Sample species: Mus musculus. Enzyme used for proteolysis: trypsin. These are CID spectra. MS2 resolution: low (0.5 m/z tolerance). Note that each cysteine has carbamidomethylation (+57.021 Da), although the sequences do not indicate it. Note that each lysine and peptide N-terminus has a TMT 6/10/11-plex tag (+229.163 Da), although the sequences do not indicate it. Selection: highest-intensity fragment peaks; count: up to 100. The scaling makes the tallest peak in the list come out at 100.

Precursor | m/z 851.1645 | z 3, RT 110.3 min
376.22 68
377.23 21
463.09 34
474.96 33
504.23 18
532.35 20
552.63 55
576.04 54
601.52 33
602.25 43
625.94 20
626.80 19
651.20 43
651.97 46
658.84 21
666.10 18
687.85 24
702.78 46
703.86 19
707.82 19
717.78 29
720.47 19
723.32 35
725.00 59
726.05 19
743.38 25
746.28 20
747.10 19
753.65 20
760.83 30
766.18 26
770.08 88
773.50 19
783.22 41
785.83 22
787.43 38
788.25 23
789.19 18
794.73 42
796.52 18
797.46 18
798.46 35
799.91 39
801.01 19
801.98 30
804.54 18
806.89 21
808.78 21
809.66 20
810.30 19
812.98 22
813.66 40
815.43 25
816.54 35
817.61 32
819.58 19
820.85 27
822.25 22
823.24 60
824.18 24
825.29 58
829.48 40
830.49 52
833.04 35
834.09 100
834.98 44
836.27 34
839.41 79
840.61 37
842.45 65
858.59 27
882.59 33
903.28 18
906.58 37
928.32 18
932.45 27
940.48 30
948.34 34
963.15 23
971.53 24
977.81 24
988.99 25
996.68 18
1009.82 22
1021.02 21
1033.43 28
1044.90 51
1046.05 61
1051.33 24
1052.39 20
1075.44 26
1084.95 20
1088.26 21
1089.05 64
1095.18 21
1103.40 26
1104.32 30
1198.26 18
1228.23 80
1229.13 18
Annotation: y1 376.22; y2 463.09; y12++ 753.65; y16++ 940.48; b10++ 602.25; b14++ 801.98; b19++ 1089.05; b7-H2O 971.53; y11++ or b12++ 725.00; b5 or y5-NH3 819.58; y17++ or b17++ 988.99; y1 isotope 377.23
First choice: MLTPM(+15.99)VAGGVVFPGLFLLSK
Certainty: 60%
Lower-ranked matches: M(+15.99)LTPMVAGGVVFPGLFLLSK [40%]
The fragments leave the site open.